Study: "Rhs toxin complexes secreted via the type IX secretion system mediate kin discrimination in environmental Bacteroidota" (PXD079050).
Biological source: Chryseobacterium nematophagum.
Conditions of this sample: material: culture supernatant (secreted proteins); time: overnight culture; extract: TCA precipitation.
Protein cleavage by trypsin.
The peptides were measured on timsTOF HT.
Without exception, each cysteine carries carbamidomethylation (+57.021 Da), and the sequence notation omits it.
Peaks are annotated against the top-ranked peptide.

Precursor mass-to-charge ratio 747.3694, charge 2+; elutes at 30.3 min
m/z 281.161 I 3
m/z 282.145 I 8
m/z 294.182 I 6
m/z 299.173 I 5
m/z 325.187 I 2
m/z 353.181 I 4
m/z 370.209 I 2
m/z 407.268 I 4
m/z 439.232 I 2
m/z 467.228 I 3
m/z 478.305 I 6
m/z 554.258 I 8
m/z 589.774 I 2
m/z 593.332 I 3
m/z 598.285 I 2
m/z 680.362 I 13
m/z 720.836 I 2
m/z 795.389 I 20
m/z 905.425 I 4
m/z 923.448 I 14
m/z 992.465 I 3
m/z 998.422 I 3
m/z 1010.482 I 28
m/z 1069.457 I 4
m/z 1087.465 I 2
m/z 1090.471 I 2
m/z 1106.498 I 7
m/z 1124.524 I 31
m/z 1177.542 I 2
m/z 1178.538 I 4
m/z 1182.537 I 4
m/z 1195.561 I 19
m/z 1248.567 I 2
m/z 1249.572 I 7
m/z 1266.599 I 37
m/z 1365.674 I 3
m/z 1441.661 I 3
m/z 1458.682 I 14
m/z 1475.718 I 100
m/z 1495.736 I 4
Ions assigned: 294.182: y(2) +FK; 407.268: y(3) +L; 478.305: y(4) +A; 593.332: y(5) +D; 680.362: y(6) +S; 795.389: y(7) +D; 923.448: y(8) +Q; 1010.482: y(9) +S; 1124.524: y(10) +N; 1195.561: y(11) +A; 598.285: y(11)²⁺; 1266.599: y(12) +A; 1365.674: y(13) +V; 299.173: b(3) +QVA; 370.209: b(4) +A; 1087.465: b(11); 992.465: y(9)-H2O; 1177.542: y(11)-H2O; 1178.538: y(11)-NH3; 589.774: y(11)-NH3²⁺; 1249.572: y(12)-NH3; 281.161: b(3)-H2O; 282.145: b(3)-NH3; 353.181: b(4)-NH3; 467.228: b(5)-NH3; 554.258: b(6)-NH3; 998.422: b(10)-H2O; 1069.457: b(11)-H2O; 1182.537: b(12)-H2O
First choice: QVAANSQDSDALFK
Certainty: high, 99%
Molecular formula: C63H100N18O24
Calculated mass: 1492.7158 Da
Mass error: +5.7 ppm
Cleavages seen: 12 of 13
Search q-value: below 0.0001
Source protein: Tetratricopeptide repeat protein (D1632_17585, A0A3M7L824)
Order not fixed by the main ion series: F13-K14